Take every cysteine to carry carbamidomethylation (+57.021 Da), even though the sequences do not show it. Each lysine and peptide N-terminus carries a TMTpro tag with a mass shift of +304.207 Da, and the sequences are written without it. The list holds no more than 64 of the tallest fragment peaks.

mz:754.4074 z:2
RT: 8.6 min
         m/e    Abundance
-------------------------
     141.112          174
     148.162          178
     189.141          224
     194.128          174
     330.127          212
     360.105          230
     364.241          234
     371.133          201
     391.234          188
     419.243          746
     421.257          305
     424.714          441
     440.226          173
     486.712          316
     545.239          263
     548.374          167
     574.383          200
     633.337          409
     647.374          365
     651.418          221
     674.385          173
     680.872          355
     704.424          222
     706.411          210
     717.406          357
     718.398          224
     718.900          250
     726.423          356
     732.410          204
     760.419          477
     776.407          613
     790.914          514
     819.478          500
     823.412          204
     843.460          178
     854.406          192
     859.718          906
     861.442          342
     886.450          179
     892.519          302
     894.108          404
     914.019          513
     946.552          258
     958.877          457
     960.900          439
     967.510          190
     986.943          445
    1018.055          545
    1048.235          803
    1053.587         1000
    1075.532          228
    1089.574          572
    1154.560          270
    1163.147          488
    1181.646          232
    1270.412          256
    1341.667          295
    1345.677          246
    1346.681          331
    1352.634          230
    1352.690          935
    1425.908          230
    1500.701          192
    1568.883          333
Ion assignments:
* 419.24 = y3+
* 633.34 = y5+
* 732.41 = y6+
* 861.44 = y7+
* 1075.53 = y9+
* 647.37 = b3+
* 776.41 = b4+
* 1089.57 = b7+
Call: QVDEVVDIMR (prob. 99%)
Modifications: only the fixed ones
Elemental formula: C58[13C]7H111N15[15N]2O21S
Error: -2.3 ppm
Measured neutral mass: 1506.800 Da
Termini: one end was not made by the enzyme
Order not shown by the fragments: V2-D3, V6-D7, I8-R10

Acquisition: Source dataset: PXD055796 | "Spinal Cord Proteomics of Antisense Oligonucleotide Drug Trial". Organism of origin: Homo sapiens. Conditions of this sample: run type: fraction series; material: spinal cord tissue; extract: high-pH reversed-phase peptide fraction; fraction: 56. Digestion: trypsin. The instrument in this experiment was Orbitrap Astral; ions were fragmented by HCD.